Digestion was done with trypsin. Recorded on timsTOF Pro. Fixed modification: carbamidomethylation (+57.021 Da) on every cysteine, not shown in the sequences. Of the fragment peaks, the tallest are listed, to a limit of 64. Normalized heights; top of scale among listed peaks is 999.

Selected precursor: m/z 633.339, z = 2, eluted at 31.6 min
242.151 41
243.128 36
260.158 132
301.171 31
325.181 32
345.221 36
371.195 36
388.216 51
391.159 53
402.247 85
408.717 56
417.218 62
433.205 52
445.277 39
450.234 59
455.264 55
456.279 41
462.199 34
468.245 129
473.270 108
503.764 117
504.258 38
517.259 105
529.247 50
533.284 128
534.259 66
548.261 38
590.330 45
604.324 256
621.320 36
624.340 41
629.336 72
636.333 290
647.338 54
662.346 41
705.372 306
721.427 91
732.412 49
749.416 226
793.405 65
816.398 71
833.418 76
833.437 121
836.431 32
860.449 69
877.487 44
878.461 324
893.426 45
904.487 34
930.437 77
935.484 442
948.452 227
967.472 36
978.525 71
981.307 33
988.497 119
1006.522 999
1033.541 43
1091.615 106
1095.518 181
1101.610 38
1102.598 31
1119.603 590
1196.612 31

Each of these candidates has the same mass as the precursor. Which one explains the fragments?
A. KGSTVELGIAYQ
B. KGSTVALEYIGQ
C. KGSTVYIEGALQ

KGSTVYIEGALQ, labeled C. The matched b and y ions number 3 for A, 3 for B and 13 for C.

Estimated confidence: 0.99
Ion assignments: 242.15 = y2-H2O+ | 260.16 = y2+ | 371.20 = y4-NH3+ | 388.22 = y4+ | 445.28 = a5+ | 455.26 = b5-H2O+ | 468.25 = b9++ | 473.27 = b5+ | 503.76 = b10++ | 517.26 = y5+ | 624.34 = precursor-H2O++ | 636.33 = b6+ | 721.43 = a7+ | 749.42 = b7+ | 793.41 = y7+ | 860.45 = b8-H2O+ | 878.46 = b8+ | 935.48 = b9+ | 978.53 = a10+ | 988.50 = b10-H2O+ | 1006.52 = b10+ | 1119.60 = b11+